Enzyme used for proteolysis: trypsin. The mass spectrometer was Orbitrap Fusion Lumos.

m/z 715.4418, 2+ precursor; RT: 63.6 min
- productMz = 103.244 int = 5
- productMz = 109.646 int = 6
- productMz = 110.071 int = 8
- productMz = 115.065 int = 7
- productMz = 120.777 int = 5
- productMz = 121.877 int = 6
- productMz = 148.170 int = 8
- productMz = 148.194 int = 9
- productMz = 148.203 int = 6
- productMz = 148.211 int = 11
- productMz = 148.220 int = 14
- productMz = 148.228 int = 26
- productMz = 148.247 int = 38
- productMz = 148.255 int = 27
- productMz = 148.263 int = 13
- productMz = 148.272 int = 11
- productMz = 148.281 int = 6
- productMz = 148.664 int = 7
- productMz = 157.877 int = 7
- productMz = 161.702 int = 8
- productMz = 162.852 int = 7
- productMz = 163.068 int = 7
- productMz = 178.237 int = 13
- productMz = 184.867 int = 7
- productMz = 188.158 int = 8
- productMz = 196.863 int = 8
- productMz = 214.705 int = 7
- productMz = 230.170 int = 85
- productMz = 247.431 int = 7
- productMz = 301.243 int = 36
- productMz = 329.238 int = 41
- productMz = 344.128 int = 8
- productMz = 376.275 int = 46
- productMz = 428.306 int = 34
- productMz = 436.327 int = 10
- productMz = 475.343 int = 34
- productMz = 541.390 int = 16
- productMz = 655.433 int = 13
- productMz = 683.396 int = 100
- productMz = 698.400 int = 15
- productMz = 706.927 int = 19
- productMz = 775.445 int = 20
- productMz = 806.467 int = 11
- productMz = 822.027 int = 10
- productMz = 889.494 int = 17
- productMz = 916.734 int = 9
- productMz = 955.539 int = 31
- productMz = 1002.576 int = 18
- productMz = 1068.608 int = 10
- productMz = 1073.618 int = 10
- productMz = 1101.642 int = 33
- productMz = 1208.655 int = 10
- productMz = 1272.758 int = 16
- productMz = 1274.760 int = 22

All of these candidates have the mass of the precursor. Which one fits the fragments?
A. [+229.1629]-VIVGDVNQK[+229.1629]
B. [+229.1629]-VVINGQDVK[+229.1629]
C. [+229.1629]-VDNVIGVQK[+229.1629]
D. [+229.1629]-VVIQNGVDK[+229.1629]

B

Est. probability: 0.99
Annotation: 230.170 (tag ion) | 301.243 (a1) | 329.238 (b1) | 376.275 (y1) | 428.306 (b2) | 475.343 (y2) | 541.390 (b3) | 655.433 (b4) | 706.927 (p-NH3²⁺) | 775.445 (y5) | 889.494 (y6) | 955.539 (b7) | 1002.576 (y7) | 1101.642 (y8)